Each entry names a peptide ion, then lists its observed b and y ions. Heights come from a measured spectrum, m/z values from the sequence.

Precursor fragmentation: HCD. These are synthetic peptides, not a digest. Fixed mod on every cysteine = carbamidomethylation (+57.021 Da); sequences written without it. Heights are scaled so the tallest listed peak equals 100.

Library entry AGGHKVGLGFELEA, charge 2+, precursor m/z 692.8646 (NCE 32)
Masse 219.098, Int. 11 [y2] | Masse 323.146, Int. 16 [b4] | Masse 451.241, Int. 13 [b5] | Masse 462.756, Int. 19 [b10^2+]
Masse 527.277, Int. 100 [b11^2+] | Masse 550.310, Int. 17 [b6] | Masse 583.819, Int. 25 [b12^2+] | Masse 648.341, Int. 33 [b13^2+]
Masse 720.415, Int. 17 [b8] | Masse 777.437, Int. 14 [b9] | Masse 924.505, Int. 14 [b10] | Masse 1053.548, Int. 47 [b11]
Masse 1166.632, Int. 14 [b12]

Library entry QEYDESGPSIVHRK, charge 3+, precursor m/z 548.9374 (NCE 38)
Masse 147.113, Int. 11 [y1] | Masse 220.640, Int. 7 [y3^2+] | Masse 258.108, Int. 13 [b2] | Masse 270.174, Int. 8 [y4^2+]
Masse 303.214, Int. 23 [y2] | Masse 326.716, Int. 5 [y5^2+] | Masse 370.232, Int. 3 [y6^2+] | Masse 418.759, Int. 44 [y7^2+]
Masse 421.172, Int. 3 [b3] | Masse 440.273, Int. 70 [y3] | Masse 447.269, Int. 37 [y8^2+] | Masse 490.785, Int. 43 [y9^2+]
Masse 536.199, Int. 1 [b4] | Masse 539.341, Int. 100 [y4] | Masse 555.307, Int. 16 [y10^2+] | Masse 612.820, Int. 25 [y11^2+]
Masse 652.425, Int. 34 [y5] | Masse 665.241, Int. 1 [b5] | Masse 694.352, Int. 11 [y12^2+] | Masse 739.457, Int. 53 [y6]
Masse 836.510, Int. 30 [y7] | Masse 893.532, Int. 23 [y8] | Masse 980.564, Int. 18 [y9] | Masse 1109.606, Int. 5 [y10]
Masse 1224.633, Int. 3 [y11]

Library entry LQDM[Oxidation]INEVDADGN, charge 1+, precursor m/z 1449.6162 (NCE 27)
Masse 242.150, Int. 11 [b2] | Masse 357.177, Int. 27 [b3] | Masse 491.173, Int. 13 [y5] | Masse 504.212, Int. 92 [b4]
Masse 590.242, Int. 16 [y6] | Masse 617.296, Int. 65 [b5] | Masse 731.339, Int. 39 [b6] | Masse 833.327, Int. 54 [y8]
Masse 860.382, Int. 100 [b7] | Masse 946.411, Int. 14 [y9] | Masse 959.450, Int. 69 [b8] | Masse 1074.477, Int. 52 [b9]
Masse 1145.514, Int. 22 [b10] | Masse 1260.541, Int. 28 [b11]

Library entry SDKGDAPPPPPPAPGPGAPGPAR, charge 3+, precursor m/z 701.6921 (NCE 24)
Masse 175.119, Int. 1 [y1] | Masse 203.066, Int. 1 [b2] | Masse 249.145, Int. 1 [y5^2+] | Masse 331.161, Int. 1 [b3]
Masse 336.153, Int. 20 [b7^2+] | Masse 343.209, Int. 1 [y3] | Masse 361.701, Int. 18 [y8^2+] | Masse 384.680, Int. 42 [b8^2+]
Masse 390.212, Int. 2 [y9^2+] | Masse 400.230, Int. 1 [y4] | Masse 433.206, Int. 50 [b9^2+] | Masse 438.738, Int. 100 [y10^2+]
Masse 481.733, Int. 34 [b10^2+] | Masse 497.283, Int. 16 [y5] | Masse 503.210, Int. 2 [b5] | Masse 522.783, Int. 2 [y12^2+]
Masse 530.259, Int. 15 [b11^2+] | Masse 568.320, Int. 1 [y6] | Masse 571.309, Int. 20 [y13^2+] | Masse 574.247, Int. 19 [b6]
Masse 578.785, Int. 7 [b12^2+] | Masse 614.304, Int. 19 [b13^2+] | Masse 619.836, Int. 30 [y14^2+] | Masse 625.342, Int. 2 [y7]
Masse 662.830, Int. 3 [b14^2+] | Masse 668.362, Int. 24 [y15^2+] | Masse 671.299, Int. 9 [b7] | Masse 691.341, Int. 3 [b15^2+]
Masse 716.888, Int. 10 [y16^2+] | Masse 722.394, Int. 10 [y8] | Masse 765.415, Int. 17 [y17^2+] | Masse 768.352, Int. 8 [b8]
Masse 779.416, Int. 7 [y9] | Masse 800.933, Int. 1 [y18^2+] | Masse 803.897, Int. 3 [b18^2+] | Masse 865.405, Int. 10 [b9]
Masse 876.469, Int. 41 [y10] | Masse 886.958, Int. 1 [y20^2+] | Masse 947.506, Int. 6 [y11] | Masse 951.005, Int. 1 [y21^2+]
Masse 962.458, Int. 7 [b10] | Masse 1044.558, Int. 24 [y12] | Masse 1059.510, Int. 1 [b11] | Masse 1141.611, Int. 26 [y13]
Masse 1227.600, Int. 32 [b13] | Masse 1238.664, Int. 10 [y14] | Masse 1335.717, Int. 2 [y15] | Masse 1381.675, Int. 2 [b15]

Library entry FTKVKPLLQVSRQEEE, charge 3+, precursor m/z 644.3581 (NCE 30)
Masse 148.060, Int. 72 [y1] | Masse 249.123, Int. 46 [b2] | Masse 351.221, Int. 2 [b6^2+] | Masse 377.218, Int. 15 [b3]
Masse 406.146, Int. 2 [y3] | Masse 407.763, Int. 9 [b7^2+] | Masse 438.707, Int. 4 [y7^2+] | Masse 464.305, Int. 25 [b8^2+]
Masse 476.287, Int. 33 [b4] | Masse 502.736, Int. 5 [y8^2+] | Masse 528.334, Int. 31 [b9^2+] | Masse 534.204, Int. 3 [y4]
Masse 559.278, Int. 5 [y9^2+] | Masse 577.868, Int. 15 [b10^2+] | Masse 604.382, Int. 11 [b5] | Masse 621.384, Int. 2 [b11^2+]
Masse 664.346, Int. 18 [y11^2+] | Masse 690.305, Int. 14 [y5] | Masse 699.435, Int. 8 [b12^2+] | Masse 728.394, Int. 35 [y12^2+]
Masse 763.464, Int. 5 [b13^2+] | Masse 777.337, Int. 100 [y6] | Masse 777.928, Int. 29 [y13^2+] | Masse 814.519, Int. 12 [b7]
Masse 827.986, Int. 26 [b14^2+] | Masse 841.975, Int. 87 [y14^2+] | Masse 876.406, Int. 89 [y7] | Masse 892.499, Int. 52 [y15^2+]
Masse 892.507, Int. 52 [b15^2+] | Masse 927.603, Int. 14 [b8] | Masse 1004.464, Int. 51 [y8] | Masse 1055.661, Int. 5 [b9]
Masse 1117.548, Int. 13 [y9] | Masse 1230.632, Int. 2 [y10] | Masse 1327.685, Int. 19 [y11]

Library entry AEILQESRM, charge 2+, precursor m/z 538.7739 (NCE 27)
Masse 150.058, Int. 4 [y1] | Masse 201.087, Int. 73 [b2] | Masse 306.159, Int. 3 [y2] | Masse 314.171, Int. 51 [b3]
Masse 325.650, Int. 4 [y5^2+] | Masse 382.192, Int. 7 [y6^2+] | Masse 393.191, Int. 16 [y3] | Masse 427.255, Int. 8 [b4]
Masse 438.734, Int. 10 [y7^2+] | Masse 464.248, Int. 2 [b8^2+] | Masse 503.255, Int. 11 [y8^2+] | Masse 522.234, Int. 36 [y4]
Masse 650.293, Int. 100 [y5] | Masse 763.377, Int. 85 [y6] | Masse 876.461, Int. 75 [y7] | Masse 927.489, Int. 3 [b8]
Masse 1005.503, Int. 2 [y8]

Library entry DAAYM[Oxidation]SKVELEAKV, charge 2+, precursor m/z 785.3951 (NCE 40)
Masse 118.086, Int. 2 [y1] | Masse 187.071, Int. 100 [b2] | Masse 246.181, Int. 47 [y2] | Masse 258.108, Int. 77 [b3]
Masse 317.218, Int. 20 [y3] | Masse 421.172, Int. 17 [b4] | Masse 446.261, Int. 4 [y4] | Masse 559.345, Int. 4 [y5]
Masse 568.207, Int. 6 [b5] | Masse 655.239, Int. 4 [b6] | Masse 688.388, Int. 6 [y6] | Masse 783.334, Int. 3 [b7]
Masse 787.456, Int. 4 [y7] | Masse 882.403, Int. 6 [b8] | Masse 1002.583, Int. 5 [y9] | Masse 1011.445, Int. 5 [b9]

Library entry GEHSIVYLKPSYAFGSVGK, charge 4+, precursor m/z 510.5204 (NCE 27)
Masse 147.113, Int. 6 [y1] | Masse 187.071, Int. 1 [b2] | Masse 195.621, Int. 2 [y4^2+] | Masse 204.134, Int. 19 [y2]
Masse 224.132, Int. 4 [y5^2+] | Masse 297.666, Int. 26 [y6^2+] | Masse 303.203, Int. 11 [y3] | Masse 312.161, Int. 2 [b6^2+]
Masse 324.130, Int. 4 [b3] | Masse 333.184, Int. 4 [y7^2+] | Masse 390.235, Int. 15 [y4] | Masse 411.162, Int. 8 [b4]
Masse 447.256, Int. 100 [y5] | Masse 450.235, Int. 1 [b8^2+] | Masse 506.759, Int. 4 [y10^2+] | Masse 524.246, Int. 16 [b5]
Masse 562.809, Int. 1 [b10^2+] | Masse 570.806, Int. 7 [y11^2+] | Masse 594.325, Int. 61 [y6] | Masse 606.325, Int. 18 [b11^2+]
Masse 618.337, Int. 1 [y17^3+] | Masse 623.315, Int. 29 [b6] | Masse 627.348, Int. 4 [y12^2+] | Masse 665.362, Int. 15 [y7]
Masse 687.856, Int. 30 [b12^2+] | Masse 708.880, Int. 14 [y13^2+] | Masse 723.375, Int. 36 [b13^2+] | Masse 786.378, Int. 16 [b7]
Masse 825.420, Int. 2 [b15^2+] | Masse 858.472, Int. 1 [y16^2+] | Masse 899.462, Int. 29 [b8] | Masse 1012.510, Int. 9 [y10]
Masse 1027.557, Int. 3 [b9]

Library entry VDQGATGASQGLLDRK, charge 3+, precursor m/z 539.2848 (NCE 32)
Masse 147.113, Int. 12 [y1] | Masse 215.103, Int. 33 [b2] | Masse 266.166, Int. 3 [y4^2+] | Masse 303.214, Int. 30 [y2]
Masse 322.708, Int. 3 [y5^2+] | Masse 343.161, Int. 8 [b3] | Masse 351.219, Int. 6 [y6^2+] | Masse 400.183, Int. 4 [b4]
Masse 415.248, Int. 5 [y7^2+] | Masse 418.241, Int. 16 [y3] | Masse 458.764, Int. 17 [y8^2+] | Masse 494.283, Int. 12 [y9^2+]
Masse 522.793, Int. 50 [y10^2+] | Masse 531.325, Int. 26 [y4] | Masse 573.317, Int. 71 [y11^2+] | Masse 608.836, Int. 28 [y12^2+]
Masse 637.347, Int. 100 [y13^2+] | Masse 644.409, Int. 9 [y5] | Masse 701.430, Int. 46 [y6] | Masse 758.889, Int. 68 [y15^2+]
Masse 829.489, Int. 12 [y7] | Masse 916.521, Int. 27 [y8] | Masse 987.558, Int. 8 [y9] | Masse 1044.580, Int. 22 [y10]
Masse 1145.627, Int. 14 [y11] | Masse 1273.686, Int. 6 [y13]

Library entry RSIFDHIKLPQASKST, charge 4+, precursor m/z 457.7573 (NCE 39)
Masse 120.066, Int. 25 [y1] | Masse 207.098, Int. 7 [y2] | Masse 244.140, Int. 9 [b2] | Masse 310.164, Int. 1 [b5^2+]
Masse 311.164, Int. 1 [y6^2+] | Masse 335.193, Int. 8 [y3] | Masse 357.224, Int. 33 [b3] | Masse 359.690, Int. 6 [y7^2+]
Masse 370.885, Int. 2 [b9^3+] | Masse 378.693, Int. 71 [b6^2+] | Masse 403.236, Int. 3 [b10^3+] | Masse 403.903, Int. 2 [y11^3+]
Masse 416.232, Int. 1 [y8^2+] | Masse 422.225, Int. 9 [y4] | Masse 435.235, Int. 12 [b7^2+] | Masse 491.268, Int. 1 [y13^3+]
Masse 493.262, Int. 10 [y5] | Masse 499.283, Int. 12 [b8^2+] | Masse 504.293, Int. 13 [b4] | Masse 541.311, Int. 1 [b14^3+]
Masse 555.825, Int. 17 [b9^2+] | Masse 619.320, Int. 100 [b5] | Masse 621.320, Int. 6 [y6] | Masse 718.373, Int. 4 [y7]
Masse 756.379, Int. 33 [b6] | Masse 831.457, Int. 1 [y8] | Masse 869.463, Int. 12 [b7] | Masse 959.552, Int. 1 [y9]
Masse 997.558, Int. 3 [b8] | Masse 1110.642, Int. 1 [b9]

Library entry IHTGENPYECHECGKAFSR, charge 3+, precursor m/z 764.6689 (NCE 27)
Masse 175.119, Int. 4 [y1] | Masse 251.150, Int. 51 [b2] | Masse 352.198, Int. 8 [b3] | Masse 480.257, Int. 6 [y4]
Masse 546.256, Int. 4 [y9^2+] | Masse 626.271, Int. 8 [y10^2+] | Masse 665.373, Int. 4 [y6] | Masse 820.851, Int. 21 [y13^2+]
Masse 825.404, Int. 11 [y7] | Masse 877.872, Int. 12 [y14^2+] | Masse 942.394, Int. 5 [y15^2+] | Masse 954.446, Int. 6 [y8]
Masse 970.904, Int. 30 [y16^2+] | Masse 1021.428, Int. 100 [y17^2+] | Masse 1091.505, Int. 4 [y9] | Masse 1251.536, Int. 6 [y10]

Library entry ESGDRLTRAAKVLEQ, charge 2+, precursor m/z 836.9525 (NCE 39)
Masse 147.076, Int. 92 [y1] | Masse 217.082, Int. 7 [b2] | Masse 276.119, Int. 17 [y2] | Masse 389.203, Int. 10 [y3]
Masse 458.236, Int. 13 [b8^2+] | Masse 493.754, Int. 5 [b9^2+] | Masse 529.273, Int. 16 [b10^2+] | Masse 545.231, Int. 27 [b5]
Masse 593.320, Int. 84 [b11^2+] | Masse 642.891, Int. 98 [y11^2+] | Masse 699.397, Int. 47 [b13^2+] | Masse 763.918, Int. 100 [b14^2+]
Masse 772.431, Int. 56 [y14^2+] | Masse 914.542, Int. 5 [y8] | Masse 1057.538, Int. 49 [b10] | Masse 1128.674, Int. 17 [y10]

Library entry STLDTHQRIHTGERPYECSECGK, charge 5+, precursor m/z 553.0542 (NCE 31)
Masse 147.113, Int. 20 [y1] | Masse 189.087, Int. 100 [b2] | Masse 204.134, Int. 25 [y2] | Masse 364.165, Int. 53 [y3]
Masse 493.208, Int. 13 [y4] | Masse 580.240, Int. 16 [y5] | Masse 595.307, Int. 15 [b10^2+] | Masse 660.300, Int. 18 [y16^3+]
Masse 702.986, Int. 76 [y17^3+] | Masse 736.301, Int. 29 [y12^2+] | Masse 748.673, Int. 37 [y18^3+] | Masse 782.355, Int. 42 [y19^3+]
Masse 783.363, Int. 17 [b7] | Masse 786.825, Int. 53 [y13^2+] | Masse 820.698, Int. 72 [y20^3+]

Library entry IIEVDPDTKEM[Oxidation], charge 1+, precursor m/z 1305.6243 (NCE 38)
Masse 166.053, Int. 12 [y1] | Masse 227.175, Int. 100 [b2] | Masse 295.096, Int. 15 [y2] | Masse 356.218, Int. 60 [b3]
Masse 423.191, Int. 43 [y3] | Masse 524.238, Int. 42 [y4] | Masse 570.313, Int. 6 [b5] | Masse 736.318, Int. 20 [y6]